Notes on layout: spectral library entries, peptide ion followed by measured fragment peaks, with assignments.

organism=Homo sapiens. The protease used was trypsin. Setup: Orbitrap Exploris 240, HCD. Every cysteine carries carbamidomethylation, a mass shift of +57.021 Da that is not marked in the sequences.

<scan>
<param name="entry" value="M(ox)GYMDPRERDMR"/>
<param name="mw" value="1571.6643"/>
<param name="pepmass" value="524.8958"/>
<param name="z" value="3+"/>
<mz_array>102.055 104.053 110.071 112.087 115.087 120.081 129.102 130.086 136.076 143.118 147.112 157.108 162.757 167.055 169.052 173.128 174.087 175.118 202.082 205.064 226.118 258.156 301.059 302.059 303.056 304.129 306.159 315.165 320.499 325.831 327.669 368.126 402.195 420.035 420.991 422.276 447.733 450.230 456.243 459.234 471.240 471.733 480.245 494.554 495.218 497.886 498.221 503.562 503.895 550.190 602.254 602.767 603.272 614.838 637.308 654.325 665.362 684.815 685.327 689.318 713.317 736.399 806.409 849.475</mz_array>
<intensity_array>7 24 15 8 7 11 56 9 57 10 12 8 7 11 9 7 12 27 16 12 9 10 32 32 25 8 77 13 55 7 19 14 15 8 11 7 11 17 23 14 25 56 100 9 7 8 8 28 38 20 10 7 8 11 18 11 27 7 14 10 10 48 7 13</intensity_array>
<ion>"imm(E)" "imm(M)" "" "imm(R-NH3)" "" "" "" "" "imm(Y)" "" "" "y1-H2O" "" "" "" "" "" "y1" "" "b2" "" "" "" "" "" "b3-CH4SO" "y2" "" "" "" "" "b3" "" "" "" "" "" "" "" "" "y7-H2O^2+" "y7-NH3^2+" "y7^2+" "" "" "" "" "parent-CH4SO^3+" "parent-CH4SO^3+ iso1" "" "" "" "y9^2+" "" "" "" "" "y10^2+" "" "" "y11^2+" "" "" ""</ion>
</scan>
How sure: 99%

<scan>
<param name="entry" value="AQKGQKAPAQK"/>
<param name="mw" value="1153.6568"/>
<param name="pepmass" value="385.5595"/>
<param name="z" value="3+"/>
<mz_array>101.071 102.163 110.071 129.102 130.086 131.082 141.102 147.113 159.076 162.681 169.097 170.097 175.119 175.562 183.076 200.102 222.135 225.043 239.094 240.134 249.052 257.161 258.144 267.062 275.172 279.009 297.155 321.697 332.706 346.207 348.982 359.651 367.069 389.802 442.276 443.260 484.297 495.304 514.288 642.377 1068.276 1181.267</mz_array>
<intensity_array>9 5 8 100 7 6 6 8 6 8 11 8 11 6 14 13 9 10 7 9 13 9 10 18 6 5 9 5 5 13 23 6 13 8 6 35 6 11 10 7 6 6</intensity_array>
<ion>"imm(Q)" "" "" "y1-H2O" "y1-NH3" "" "" "y1" "" "" "" "" "" "" "b2-NH3" "b2" "y4^2+" "" "" "int(APA)" "" "y2-H2O" "y2-NH3" "" "y2" "" "int(PAQ)" "y6^2+" "" "y3" "" "" "" "" "int(KGQK)" "y4" "" "" "" "" "" ""</ion>
</scan>
How sure: 99%

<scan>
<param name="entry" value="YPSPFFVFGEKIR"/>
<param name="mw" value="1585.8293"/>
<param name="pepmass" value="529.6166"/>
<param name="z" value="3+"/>
<mz_array>119.049 120.080 120.089 129.102 136.075 147.043 157.084 157.096 167.081 175.118 185.091 217.133 219.149 233.128 245.127 247.142 261.122 264.132 267.150 288.201 295.143 301.684 314.147 332.159 342.140 348.151 375.216 392.195 394.206 401.217 413.899 416.296 425.253 429.210 451.231 463.269 475.595 479.227 491.262 498.285 545.337 548.283 550.298 571.818 576.278 578.290 592.273 602.359 620.345 663.861 675.348 711.338 712.888 732.399 739.339 749.427 750.295 848.495 995.563 998.546 1142.622 1143.641 1239.691 1240.672</mz_array>
<intensity_array>8 79 4 11 100 10 3 37 7 14 30 27 8 14 29 2 13 3 7 6 7 6 12 11 3 3 17 25 3 3 10 13 4 5 6 5 4 7 7 14 5 3 3 10 6 4 5 53 35 14 4 5 5 5 5 75 3 38 34 3 13 9 3 5</intensity_array>
<ion>"" "imm(F)" "" "" "imm(Y)" "" "" "int(PS-CO)" "int(PS-H2O)" "y1" "int(PS)" "int(PF-CO)" "int(FV-CO)" "a2" "int(PF)" "int(FV)" "b2" "" "int(FF-CO)" "y2" "int(FF)" "y5^2+" "int(SPF-H2O)" "int(SPF)" "" "b3" "y6^2+" "int(PFF)" "" "" "y10^3+" "y3" "" "int(PSPF)" "int(FVFG)" "" "" "int(SPFF)" "int(PFFV)" "y8^2+" "y4" "" "" "y9^2+" "int(PSPFF)" "" "b5" "y5" "y10^2+" "y11^2+" "int(PSPFFV)" "" "" "y6-NH3" "b6" "y6" "" "y7" "y8" "" "y9" "" "y10" ""</ion>
</scan>
How sure: 99%

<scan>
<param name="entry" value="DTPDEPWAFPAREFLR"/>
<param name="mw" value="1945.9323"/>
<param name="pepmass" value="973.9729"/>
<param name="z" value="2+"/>
<mz_array>101.071 110.072 112.087 116.071 120.081 129.102 136.075 159.091 175.119 213.087 214.119 217.082 229.154 245.077 256.144 284.139 314.136 342.129 355.177 435.271 466.210 502.248 540.194 553.810 558.204 564.313 686.864 687.371 695.374 750.890 751.387 759.895 760.396 808.897 817.415 817.913 818.398 828.472 857.917 865.935 871.475 888.505 894.454 894.945 907.450 907.948 908.461 916.460 916.960 943.455 951.961 952.459 956.476 964.970 965.466 966.455 1018.549 1089.580 1275.662 1329.698 1330.693 1372.715 1617.778 1773.812</mz_array>
<intensity_array>3 5 3 4 9 8 6 6 32 14 5 3 15 3 3 6 5 14 5 12 3 3 3 3 3 4 5 7 74 12 13 86 97 4 4 6 3 4 3 16 19 5 18 23 3 6 5 76 100 3 4 6 3 11 23 9 10 7 3 3 3 10 3 4</intensity_array>
<ion>"" "" "imm(R-NH3)" "" "imm(F)" "" "" "imm(W)" "y1" "int(PD)" "" "b2" "" "int(DE)" "int(PW-CO)" "int(PW)" "b3" "int(PDE)" "int(PWA)" "y3" "" "int(PWAF)" "b5-H2O" "y9^2+" "b5" "y4" "y11-NH3^2+" "y11-NH3^2+ iso1" "y11^2+" "y12-H2O^2+" "y12-NH3^2+" "y12^2+" "y12^2+ iso1" "y13-NH3^2+" "y13^2+" "y13^2+ iso1" "" "" "" "y14^2+" "y7-NH3" "y7" "" "" "y15-H2O^2+" "y15-NH3^2+" "" "y15^2+" "y15^2+ iso1" "" "" "" "" "parent-H2O^2+" "parent-NH3^2+" "" "y8-NH3" "y9-NH3" "y10-NH3" "" "" "y11-NH3" "" ""</ion>
</scan>
How sure: 99%

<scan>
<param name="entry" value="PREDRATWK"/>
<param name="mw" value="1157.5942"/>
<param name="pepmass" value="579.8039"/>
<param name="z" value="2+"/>
<mz_array>110.071 115.086 129.102 130.086 140.081 147.112 149.044 157.133 159.091 167.055 175.118 185.104 185.128 237.134 254.161 299.060 314.171 327.668 333.194 355.069 357.067 359.028 383.203 399.713 404.709 413.710 418.994 422.717 452.209 467.230 475.001 478.748 484.739 492.753 493.747 498.230 505.273 506.748 515.756 522.764 523.271 531.276 533.277 549.786 557.793 562.289 563.277 570.798 571.293 612.307 618.331 644.341 661.376 689.370 708.342 746.388 776.400 791.374 809.389 845.452 887.434 905.444 967.471 995.469</mz_array>
<intensity_array>2 3 17 5 2 6 2 2 9 6 2 2 4 2 6 2 3 3 4 1 2 2 3 2 2 4 3 12 4 2 4 2 2 4 3 11 2 7 100 2 3 3 3 3 4 5 2 23 46 2 3 3 6 1 2 9 3 3 6 3 2 7 2 3</intensity_array>
<ion>"" "" "y1-H2O" "y1-NH3" "" "y1" "" "" "imm(W)" "" "" "" "" "b2-NH3" "b2" "" "" "b5^2+" "y2" "" "" "" "b3" "" "b7-H2O^2+" "b7^2+" "" "" "" "" "" "" "" "" "" "b4" "y4" "b8^2+" "" "y8-NH3^2+" "" "y8^2+" "" "" "" "" "" "parent-H2O^2+" "parent-NH3^2+" "" "" "y5-NH3" "y5" "" "b6-NH3" "" "y6" "" "b7-NH3" "" "y7-H2O" "y7" "" "b8-NH3"</ion>
</scan>
How sure: 99%

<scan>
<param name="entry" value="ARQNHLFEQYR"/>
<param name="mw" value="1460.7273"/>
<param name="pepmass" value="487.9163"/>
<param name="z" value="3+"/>
<mz_array>101.071 102.055 110.071 110.079 112.087 115.087 120.081 129.102 130.086 136.076 138.055 143.118 147.113 157.097 158.092 173.128 175.119 197.128 211.119 215.139 217.132 221.103 223.154 233.165 240.134 246.125 277.117 281.645 290.159 295.643 304.156 318.177 321.154 338.185 346.700 360.698 361.188 405.175 442.252 466.239 470.245 479.227 482.239 483.253 490.243 508.253 577.274 579.309 588.291 590.276 595.284 605.263 607.306 609.303 636.343 673.380 701.364 709.397 742.216 742.350 829.425 855.438 856.430 857.445</mz_array>
<intensity_array>10 8 66 4 4 4 22 76 7 13 6 4 7 4 8 5 27 4 7 5 4 4 5 6 4 6 4 18 100 10 41 8 5 6 15 8 5 6 6 12 24 4 4 4 5 17 5 17 8 11 28 4 46 4 9 5 8 4 4 77 5 20 9 4</intensity_array>
<ion>"imm(Q)" "imm(E)" "imm(H)" "" "imm(R-NH3)" "" "imm(F)" "" "" "imm(Y)" "" "" "" "" "y1-NH3" "" "y1" "" "b2-NH3" "" "" "" "" "" "" "" "int(FE)" "" "" "b5-NH3^2+" "b5^2+" "" "y2-NH3" "y2" "" "b6^2+" "" "int(FEQ)" "a4" "y3" "b4" "" "parent-NH3^3+" "" "b8-NH3^2+" "" "y4-H2O" "a5" "" "b5-NH3" "y4" "" "b5" "" "" "" "" "" "" "y5" "" "y6" "" ""</ion>
</scan>
How sure: 99%